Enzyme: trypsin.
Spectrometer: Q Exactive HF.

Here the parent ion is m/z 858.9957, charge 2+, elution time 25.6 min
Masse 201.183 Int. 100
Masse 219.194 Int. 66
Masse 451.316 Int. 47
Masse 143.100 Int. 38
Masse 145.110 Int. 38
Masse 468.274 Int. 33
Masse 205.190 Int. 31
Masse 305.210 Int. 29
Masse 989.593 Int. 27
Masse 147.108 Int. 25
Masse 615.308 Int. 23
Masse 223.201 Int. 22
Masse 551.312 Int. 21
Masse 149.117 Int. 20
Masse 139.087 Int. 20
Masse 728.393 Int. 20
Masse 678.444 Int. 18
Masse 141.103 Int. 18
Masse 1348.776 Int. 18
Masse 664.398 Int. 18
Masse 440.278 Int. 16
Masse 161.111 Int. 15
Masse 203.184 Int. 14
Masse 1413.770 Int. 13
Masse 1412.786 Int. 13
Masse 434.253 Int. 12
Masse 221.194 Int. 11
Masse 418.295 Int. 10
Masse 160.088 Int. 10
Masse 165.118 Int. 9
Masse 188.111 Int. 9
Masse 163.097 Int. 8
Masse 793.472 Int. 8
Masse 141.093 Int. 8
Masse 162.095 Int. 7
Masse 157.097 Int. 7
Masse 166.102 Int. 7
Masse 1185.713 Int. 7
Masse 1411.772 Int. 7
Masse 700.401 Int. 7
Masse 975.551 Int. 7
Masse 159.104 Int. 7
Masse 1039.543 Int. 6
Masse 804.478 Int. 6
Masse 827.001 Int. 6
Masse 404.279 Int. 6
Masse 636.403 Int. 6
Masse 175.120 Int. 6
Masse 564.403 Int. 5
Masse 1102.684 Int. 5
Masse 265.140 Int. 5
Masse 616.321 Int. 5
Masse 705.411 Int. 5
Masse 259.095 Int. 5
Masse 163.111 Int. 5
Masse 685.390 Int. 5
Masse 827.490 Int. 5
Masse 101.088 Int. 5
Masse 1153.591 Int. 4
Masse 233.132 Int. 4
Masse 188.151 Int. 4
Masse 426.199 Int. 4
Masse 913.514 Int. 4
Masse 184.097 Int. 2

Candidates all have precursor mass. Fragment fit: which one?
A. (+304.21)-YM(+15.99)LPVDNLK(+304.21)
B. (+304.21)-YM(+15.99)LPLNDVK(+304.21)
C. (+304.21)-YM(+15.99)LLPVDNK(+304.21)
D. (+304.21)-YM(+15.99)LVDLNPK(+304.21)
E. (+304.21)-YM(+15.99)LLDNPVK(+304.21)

A, that is, (+304.21)-YM(+15.99)LPVDNLK(+304.21). Matched b and y ions stand at 11 for A, 6 for B, 6 for C, 6 for D and 6 for E.

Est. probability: 99%
Ion assignments: {"451.32": "y1", "468.27": "b1", "305.21": "whole tag", "989.59": "y6", "615.31": "b2", "551.31": "b2-CH4SO", "728.39": "b3", "678.44": "y3", "664.40": "b3-CH4SO", "440.28": "a1", "793.47": "y4", "1185.71": "y8-CH4SO", "700.40": "a3", "975.55": "b6-CH4SO", "1039.54": "b6", "564.40": "y2", "1102.68": "y7", "1153.59": "b7", "426.20": "internal PVDN"}